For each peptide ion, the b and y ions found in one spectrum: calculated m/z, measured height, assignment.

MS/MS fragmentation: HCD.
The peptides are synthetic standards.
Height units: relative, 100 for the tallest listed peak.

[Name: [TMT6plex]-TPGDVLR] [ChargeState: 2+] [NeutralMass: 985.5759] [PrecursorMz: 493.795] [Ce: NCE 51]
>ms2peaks
175.119[100] = y1
288.203[11] = y2
331.218[42] = b1
387.271[38] = y3
485.292[11] = b3
502.298[4] = y4
559.320[5] = y5
600.319[67] = b4
656.373[9] = y6
699.387[2] = b5

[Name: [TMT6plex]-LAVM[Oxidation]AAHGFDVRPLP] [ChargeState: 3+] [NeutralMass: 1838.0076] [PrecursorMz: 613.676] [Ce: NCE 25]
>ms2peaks
116.071[5] = y1
326.207[4] = y3
470.268[44] = b7^2
482.309[4] = y4
498.779[19] = b8^2
513.360[6] = b3
519.280[43] = y9^2
572.313[9] = b9^2
581.377[66] = y5
629.826[100] = b10^2
660.395[4] = b4
696.404[6] = y6
731.432[6] = b5
748.888[6] = y14^2
757.411[8] = b12^2
802.469[26] = b6
843.472[11] = y7
900.494[45] = y8
1037.553[12] = y9

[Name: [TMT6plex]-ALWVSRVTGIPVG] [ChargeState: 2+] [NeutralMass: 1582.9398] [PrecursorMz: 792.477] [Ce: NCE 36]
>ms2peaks
175.108[7] = y2
272.160[100] = y3
301.207[59] = b1
414.291[44] = b2
471.790[18] = b6^2
521.324[3] = b7^2
571.848[10] = b8^2
600.371[85] = b3
656.901[61] = b10^2
699.439[27] = b4
705.427[35] = b11^2
754.961[24] = b12^2
786.471[5] = b5
798.483[5] = y8
885.515[14] = y9
984.584[18] = y10
1170.663[29] = y11
1199.710[18] = b9
1283.747[24] = y12
1312.794[30] = b10

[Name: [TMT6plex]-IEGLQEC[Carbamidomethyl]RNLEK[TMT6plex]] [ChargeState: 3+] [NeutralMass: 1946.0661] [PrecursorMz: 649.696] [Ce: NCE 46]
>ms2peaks
343.254[51] = b1
376.276[67] = y1
444.777[2] = y5^2
472.297[55] = b2
505.318[45] = y2
524.792[10] = y6^2
529.318[100] = b3
608.321[3] = b8^2
618.402[23] = y3
642.402[56] = b4
665.343[2] = b9^2
732.445[20] = y4
738.396[4] = y10^2
770.461[31] = b5
786.406[2] = b11^2
802.917[1] = y11^2
899.504[16] = b6
1048.577[2] = y6
1059.534[5] = b7

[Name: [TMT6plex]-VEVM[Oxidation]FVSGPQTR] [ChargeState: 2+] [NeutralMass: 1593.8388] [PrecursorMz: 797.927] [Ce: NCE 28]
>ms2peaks
175.119[33] = y1
276.167[7] = y2
329.239[97] = b1
458.281[100] = b2
501.278[11] = y4
557.350[52] = b3
558.299[25] = y5
645.331[40] = y6
704.385[16] = b4
744.400[35] = y7
851.453[19] = b5
891.468[30] = y8
950.522[25] = b6
1037.554[13] = b7
1094.575[9] = b8
1137.572[9] = y10
1266.615[13] = y11

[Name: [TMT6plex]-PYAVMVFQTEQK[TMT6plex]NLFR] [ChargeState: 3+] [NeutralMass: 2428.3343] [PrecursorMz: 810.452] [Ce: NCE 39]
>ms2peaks
175.119[59] = y1
322.187[12] = y2
327.223[3] = b1
435.271[12] = y3
453.790[5] = y5^2
490.286[38] = b2
517.819[23] = y6^2
549.314[13] = y4
561.323[78] = b3
582.340[5] = y7^2
632.864[8] = y8^2
660.392[100] = b4
696.893[10] = y9^2
770.428[18] = y10^2
791.432[94] = b5
819.962[9] = y11^2
885.482[15] = y12^2
890.501[50] = b6
906.572[8] = y5
935.016[11] = y13^2
941.021[3] = b12^2
970.535[11] = y14^2
998.042[9] = b13^2
1034.631[11] = y6
1037.569[14] = b7
1052.067[5] = y15^2
1054.584[7] = b14^2
1128.119[10] = b15^2
1163.673[8] = y7
1165.628[5] = b8
1264.721[12] = y8
1266.675[2] = b9
1392.780[10] = y9
1539.848[14] = y10
1638.917[5] = y11
1769.957[4] = y12

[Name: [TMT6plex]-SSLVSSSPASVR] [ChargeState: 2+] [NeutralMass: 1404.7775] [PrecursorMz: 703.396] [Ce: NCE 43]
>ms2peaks
175.119[100] = y1
274.187[11] = y2
317.202[41] = b1
361.219[8] = y3
404.234[68] = b2
432.257[3] = y4
517.318[87] = b3
529.309[29] = y5
616.387[61] = b4
790.405[46] = y8
877.483[35] = b7
889.474[24] = y9
1002.558[13] = y10
1045.573[6] = b9
1089.590[17] = y11
1132.605[5] = b10
1231.673[14] = b11

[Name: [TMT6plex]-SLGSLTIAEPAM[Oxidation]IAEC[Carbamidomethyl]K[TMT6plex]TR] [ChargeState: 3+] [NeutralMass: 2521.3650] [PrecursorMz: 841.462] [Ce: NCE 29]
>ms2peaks
175.119[30] = y1
317.202[10] = b1
397.231[20] = y4^2
430.286[20] = b2
487.308[20] = b3
574.340[20] = b4
687.424[30] = b5
711.376[60] = y10^2
775.897[20] = y11^2
788.472[60] = b6
901.556[30] = b7
918.481[10] = y14^2
922.498[10] = y5
972.593[40] = b8
993.535[30] = y6
1047.050[10] = y17^2
1101.635[100] = b9
1106.619[20] = y7
1421.744[20] = y10

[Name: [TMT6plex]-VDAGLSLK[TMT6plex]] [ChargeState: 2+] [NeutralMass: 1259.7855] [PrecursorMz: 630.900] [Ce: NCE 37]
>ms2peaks
329.239[39] = b1
376.276[56] = y1
444.266[100] = b2
489.360[23] = y2
515.303[21] = b3
572.324[32] = b4
576.392[44] = y3
685.408[33] = b5
689.476[11] = y4
746.497[28] = y5
772.440[29] = b6
817.534[52] = y6
885.524[12] = b7
932.561[40] = y7

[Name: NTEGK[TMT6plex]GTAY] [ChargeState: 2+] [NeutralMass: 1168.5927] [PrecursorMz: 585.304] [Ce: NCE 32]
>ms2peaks
182.081[23] = y1
216.098[40] = b2
253.118[24] = y2
345.140[4] = b3
459.248[5] = b7^2
477.758[15] = y7^2
494.767[8] = b8^2
759.420[18] = b5
768.445[15] = y5
816.441[11] = b6
825.467[100] = y6
917.489[10] = b7
954.509[80] = y7
988.526[4] = b8